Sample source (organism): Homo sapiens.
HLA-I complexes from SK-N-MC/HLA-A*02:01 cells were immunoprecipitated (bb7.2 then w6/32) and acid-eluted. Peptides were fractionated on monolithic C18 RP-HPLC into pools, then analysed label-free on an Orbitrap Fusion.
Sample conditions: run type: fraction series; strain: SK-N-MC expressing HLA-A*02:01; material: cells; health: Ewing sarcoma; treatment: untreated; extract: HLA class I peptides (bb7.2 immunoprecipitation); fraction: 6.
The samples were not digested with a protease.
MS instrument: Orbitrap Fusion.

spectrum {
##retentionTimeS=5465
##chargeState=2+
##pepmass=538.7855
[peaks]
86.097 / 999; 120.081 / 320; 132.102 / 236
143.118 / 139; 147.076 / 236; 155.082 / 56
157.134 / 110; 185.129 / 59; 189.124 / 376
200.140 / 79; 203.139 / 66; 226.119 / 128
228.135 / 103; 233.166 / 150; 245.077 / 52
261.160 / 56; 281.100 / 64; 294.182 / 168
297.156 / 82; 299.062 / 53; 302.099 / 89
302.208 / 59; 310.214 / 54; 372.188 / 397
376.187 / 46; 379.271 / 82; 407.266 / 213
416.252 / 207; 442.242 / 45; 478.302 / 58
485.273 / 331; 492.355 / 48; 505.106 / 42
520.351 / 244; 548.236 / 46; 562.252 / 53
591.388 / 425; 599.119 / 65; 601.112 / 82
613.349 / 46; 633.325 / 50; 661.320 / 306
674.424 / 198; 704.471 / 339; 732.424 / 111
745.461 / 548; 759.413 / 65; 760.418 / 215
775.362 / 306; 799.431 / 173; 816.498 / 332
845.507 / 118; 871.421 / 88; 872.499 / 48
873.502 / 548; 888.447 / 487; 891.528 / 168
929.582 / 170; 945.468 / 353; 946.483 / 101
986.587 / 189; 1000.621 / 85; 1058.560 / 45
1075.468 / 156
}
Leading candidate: FIDEGVNIGL (0.99)
Theoretical neutral mass: 1075.5550 Da
Precursor error: +1.4 ppm
Bond coverage: 7 of 9
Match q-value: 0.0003
Species: Homo sapiens
Order not fixed by the main ion series: F1-I2, E4-G5
Matched peaks: imm. L/I at 86.097; imm. F at 120.081; y1 at 132.102; y2 at 189.124; a2 at 233.166; b2 at 261.160; int. DEG at 302.099; y3 at 302.208; b3 at 376.187; y4 at 416.252; b5 at 562.252; a6 at 633.325; b6 at 661.320; b7 at 775.362; b8-17 at 871.421; b8 at 888.447; b9 at 945.468
Likely also present: ALPPVLLPGAAG/2 at m/z 538.33, with y2 at 147.076; b2 at 185.129; y5 at 372.188; b5 at 478.302; y6 at 485.273; b6 at 591.388; b7 at 704.471; y10 at 891.528; b10 at 929.582; b11 at 1000.621